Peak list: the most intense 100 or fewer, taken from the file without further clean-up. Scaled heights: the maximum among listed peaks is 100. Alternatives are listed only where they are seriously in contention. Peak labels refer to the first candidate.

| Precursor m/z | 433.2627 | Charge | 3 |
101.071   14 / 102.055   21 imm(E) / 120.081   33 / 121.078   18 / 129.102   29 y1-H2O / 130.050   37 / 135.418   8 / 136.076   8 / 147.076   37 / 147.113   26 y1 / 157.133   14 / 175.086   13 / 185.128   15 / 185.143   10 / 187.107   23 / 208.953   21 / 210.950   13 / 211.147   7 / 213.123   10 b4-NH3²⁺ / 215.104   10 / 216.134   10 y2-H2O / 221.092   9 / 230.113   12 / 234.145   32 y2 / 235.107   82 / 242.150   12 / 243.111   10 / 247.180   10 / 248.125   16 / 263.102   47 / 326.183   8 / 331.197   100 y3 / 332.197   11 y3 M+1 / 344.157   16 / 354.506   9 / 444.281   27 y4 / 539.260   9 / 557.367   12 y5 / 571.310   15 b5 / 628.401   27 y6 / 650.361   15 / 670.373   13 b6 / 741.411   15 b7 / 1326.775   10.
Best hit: KIAEEVAIIPSK (confidence 0.99)
Mods: none
Elemental formula: C59H104N14O18
Monoisotopic mass: 1296.7653 Da
Share of listed intensity explained: 39%
Backbone bonds with an ion: 7 of 11
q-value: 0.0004
Neutral mass: 1296.766 Da
Order not shown by the fragments: K1-E5

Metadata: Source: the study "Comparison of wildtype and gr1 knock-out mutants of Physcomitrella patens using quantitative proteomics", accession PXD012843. The sample was prepared from Physcomitrium patens. Sample details: material: protonema; treatment: low light; mixed genotypes: wild type background (plastid roGFP2 sensor line) and gr1 knockout. The peptides come from proteins digested with trypsin. Instrument used: Q Exactive. Fragmentation used: HCD.